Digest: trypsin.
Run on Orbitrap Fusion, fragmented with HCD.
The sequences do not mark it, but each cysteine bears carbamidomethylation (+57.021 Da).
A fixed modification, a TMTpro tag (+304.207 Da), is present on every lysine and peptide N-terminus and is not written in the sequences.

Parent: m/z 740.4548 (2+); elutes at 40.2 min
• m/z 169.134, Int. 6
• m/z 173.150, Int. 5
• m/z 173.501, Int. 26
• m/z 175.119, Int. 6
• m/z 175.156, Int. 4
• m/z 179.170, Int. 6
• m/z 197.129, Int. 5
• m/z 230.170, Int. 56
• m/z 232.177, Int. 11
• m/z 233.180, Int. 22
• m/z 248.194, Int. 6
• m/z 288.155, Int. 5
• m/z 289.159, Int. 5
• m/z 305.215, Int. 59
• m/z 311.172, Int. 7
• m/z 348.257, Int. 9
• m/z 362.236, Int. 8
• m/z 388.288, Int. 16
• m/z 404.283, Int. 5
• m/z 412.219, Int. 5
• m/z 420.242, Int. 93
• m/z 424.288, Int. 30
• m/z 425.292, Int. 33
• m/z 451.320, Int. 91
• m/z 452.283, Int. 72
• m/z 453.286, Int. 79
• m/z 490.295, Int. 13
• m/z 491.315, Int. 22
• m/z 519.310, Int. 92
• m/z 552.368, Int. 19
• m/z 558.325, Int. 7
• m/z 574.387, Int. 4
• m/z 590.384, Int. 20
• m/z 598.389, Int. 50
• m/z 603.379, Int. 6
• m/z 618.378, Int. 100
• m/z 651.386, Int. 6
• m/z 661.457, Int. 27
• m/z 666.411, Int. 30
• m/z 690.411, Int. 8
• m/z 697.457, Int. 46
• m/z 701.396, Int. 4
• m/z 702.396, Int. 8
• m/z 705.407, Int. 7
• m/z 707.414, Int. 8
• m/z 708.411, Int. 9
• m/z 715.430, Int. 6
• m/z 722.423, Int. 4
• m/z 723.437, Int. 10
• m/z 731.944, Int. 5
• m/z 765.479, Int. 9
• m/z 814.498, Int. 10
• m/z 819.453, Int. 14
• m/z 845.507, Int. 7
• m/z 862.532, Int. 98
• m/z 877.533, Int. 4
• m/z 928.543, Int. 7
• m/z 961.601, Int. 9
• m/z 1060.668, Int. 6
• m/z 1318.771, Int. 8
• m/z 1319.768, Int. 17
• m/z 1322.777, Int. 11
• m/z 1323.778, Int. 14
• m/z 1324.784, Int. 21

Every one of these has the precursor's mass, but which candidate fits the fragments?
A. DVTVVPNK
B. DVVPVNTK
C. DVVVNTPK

Pick B, DVVPVNTK. Compare the matched b and y ions: 5 for A, 13 for B and 7 for C.

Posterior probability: 99%
Assigned peaks: 618.378 is b3; 862.532 is y5; 420.242 is b1; 519.310 is b2; 451.320 is y1; 305.215 is intact tag; 666.411 is y3; 491.315 is a2; 590.384 is a3; 552.368 is y2; 814.498 is b5; 961.601 is y6; 765.479 is y4; 311.172 is internal PVN; 845.507 is y5-17; 928.543 is b6; 169.134 is internal VP-28; 1060.668 is y7; 715.430 is b4; 731.944 is parent-17^2; 197.129 is internal VP; 412.219 is internal PVNT